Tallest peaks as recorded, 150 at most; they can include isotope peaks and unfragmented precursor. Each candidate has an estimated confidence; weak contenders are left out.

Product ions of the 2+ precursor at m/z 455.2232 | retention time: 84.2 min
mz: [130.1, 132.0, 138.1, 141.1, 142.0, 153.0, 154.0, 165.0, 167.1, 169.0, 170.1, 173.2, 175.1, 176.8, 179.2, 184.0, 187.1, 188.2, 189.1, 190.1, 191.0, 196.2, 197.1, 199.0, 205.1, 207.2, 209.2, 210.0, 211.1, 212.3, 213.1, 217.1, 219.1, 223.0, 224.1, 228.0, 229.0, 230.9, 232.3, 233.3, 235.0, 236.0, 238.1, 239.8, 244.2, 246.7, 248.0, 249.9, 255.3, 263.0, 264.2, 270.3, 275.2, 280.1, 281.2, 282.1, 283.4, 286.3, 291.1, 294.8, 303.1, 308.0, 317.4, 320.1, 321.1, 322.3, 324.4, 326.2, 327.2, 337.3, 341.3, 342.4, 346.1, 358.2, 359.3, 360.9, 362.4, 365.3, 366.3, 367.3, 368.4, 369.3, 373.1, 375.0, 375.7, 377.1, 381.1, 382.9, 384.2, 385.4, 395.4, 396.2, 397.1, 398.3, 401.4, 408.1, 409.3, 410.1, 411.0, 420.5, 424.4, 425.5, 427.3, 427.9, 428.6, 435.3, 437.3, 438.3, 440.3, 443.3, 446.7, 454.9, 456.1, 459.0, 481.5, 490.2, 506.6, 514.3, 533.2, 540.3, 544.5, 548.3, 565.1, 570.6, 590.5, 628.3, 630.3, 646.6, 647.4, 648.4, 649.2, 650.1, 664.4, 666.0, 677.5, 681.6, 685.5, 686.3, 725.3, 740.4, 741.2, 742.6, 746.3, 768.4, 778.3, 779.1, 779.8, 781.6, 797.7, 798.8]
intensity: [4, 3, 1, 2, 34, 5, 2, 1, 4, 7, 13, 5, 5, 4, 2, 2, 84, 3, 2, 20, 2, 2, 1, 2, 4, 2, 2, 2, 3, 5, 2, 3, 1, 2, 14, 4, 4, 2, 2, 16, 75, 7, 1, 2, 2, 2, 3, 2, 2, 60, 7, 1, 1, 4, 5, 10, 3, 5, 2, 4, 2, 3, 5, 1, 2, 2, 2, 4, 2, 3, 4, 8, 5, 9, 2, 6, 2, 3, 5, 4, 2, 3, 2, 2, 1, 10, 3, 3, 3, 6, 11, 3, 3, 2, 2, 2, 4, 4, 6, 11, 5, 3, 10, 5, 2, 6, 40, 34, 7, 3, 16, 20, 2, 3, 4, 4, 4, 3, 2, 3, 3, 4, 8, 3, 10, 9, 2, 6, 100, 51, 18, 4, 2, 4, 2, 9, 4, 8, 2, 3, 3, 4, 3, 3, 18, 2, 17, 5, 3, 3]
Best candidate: MMGGLWSK
Est. probability: 95%
Close rivals: -
Modifications: none; Precursor error: +7.7 ppm; Explained intensity: 30%; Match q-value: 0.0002; Protein: NADH-quinone oxidoreductase subunit M (nuoM, P0AFE9); Protein's organism: Escherichia coli; Measured neutral mass: 908.432 Da; Stretches of unproven order: W6-K8
Ions assigned: 420.5 (y_3), 590.5 (y_5), 647.4 (y_6), 778.3 (y_7), 263.0 (b_2), 377.1 (b_4), 490.2 (b_5), 235.0 (a_2), 648.4 (y_6+i)

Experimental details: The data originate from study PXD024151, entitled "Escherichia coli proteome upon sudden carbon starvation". Species of origin: Escherichia coli. Sample details: material: cells. Proteins were digested with trypsin. Measured on LTQ Orbitrap Elite (CID). Fragment masses are of low resolution, good to about 0.5 m/z.